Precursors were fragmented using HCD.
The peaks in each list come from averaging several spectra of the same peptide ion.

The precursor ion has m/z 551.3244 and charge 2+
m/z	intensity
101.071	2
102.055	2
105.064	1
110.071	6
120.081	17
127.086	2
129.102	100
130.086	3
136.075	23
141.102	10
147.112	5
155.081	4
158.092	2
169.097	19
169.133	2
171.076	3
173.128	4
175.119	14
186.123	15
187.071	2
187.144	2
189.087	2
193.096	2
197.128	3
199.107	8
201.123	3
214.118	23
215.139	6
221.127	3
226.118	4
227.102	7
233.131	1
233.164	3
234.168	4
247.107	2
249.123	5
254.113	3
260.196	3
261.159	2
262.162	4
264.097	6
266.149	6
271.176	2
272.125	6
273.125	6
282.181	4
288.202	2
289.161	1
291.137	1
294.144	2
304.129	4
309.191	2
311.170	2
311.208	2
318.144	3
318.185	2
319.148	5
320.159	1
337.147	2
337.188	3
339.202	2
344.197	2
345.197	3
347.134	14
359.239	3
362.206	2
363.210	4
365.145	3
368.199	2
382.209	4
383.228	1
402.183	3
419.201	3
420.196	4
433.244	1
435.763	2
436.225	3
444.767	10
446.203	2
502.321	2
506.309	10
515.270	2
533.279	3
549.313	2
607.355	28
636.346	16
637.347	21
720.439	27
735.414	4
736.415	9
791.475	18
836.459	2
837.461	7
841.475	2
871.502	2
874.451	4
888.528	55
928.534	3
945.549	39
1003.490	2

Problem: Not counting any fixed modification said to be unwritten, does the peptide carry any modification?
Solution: Yes, it carries carbamidomethylation on the N-terminus.

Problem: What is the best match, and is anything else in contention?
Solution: (cam)-VGPALTFALR, probability 0.99

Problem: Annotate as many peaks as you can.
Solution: 129.102 is a1; 888.528 is y8; 945.549 is y9; 607.355 is y5; 720.439 is y6; 214.118 is b2; 169.097 is internal PA; 791.475 is y7; 120.081 is Imm-F; 186.123 is a2; 175.119 is y1; 444.767 is y8²⁺; 506.309 is y4; 141.102 is internal PA-CO; 215.139 is internal LT; 249.123 is internal TF; 282.181 is internal PAL; 226.118 is internal GPA; 155.081 is internal GP; 382.209 is b4; 359.239 is y3; 221.127 is internal TF-CO; 197.128 is internal LT-H2O; 127.086 is internal GP-CO; 158.092 is y1-NH3; 288.202 is y2; 435.763 is y8-H2O²⁺; 871.502 is y8-NH3; 271.176 is y2-NH3; 311.170 is b3; 339.202 is internal GPAL; 362.206 is internal LTF; 187.144 is internal LT-CO; 344.197 is internal LTF-H2O; 320.159 is internal TFA; 383.228 is internal PALT; 433.244 is internal ALTF

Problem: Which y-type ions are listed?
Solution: y1, y2, y3, y4, y5, y6, y7, y8 and y9.

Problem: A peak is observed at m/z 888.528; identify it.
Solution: The peak at m/z 888.528 is the ion y8, which here means the last 8 residues (PALTFALR), charge 1+.

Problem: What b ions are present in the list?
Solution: b2, b3 and b4.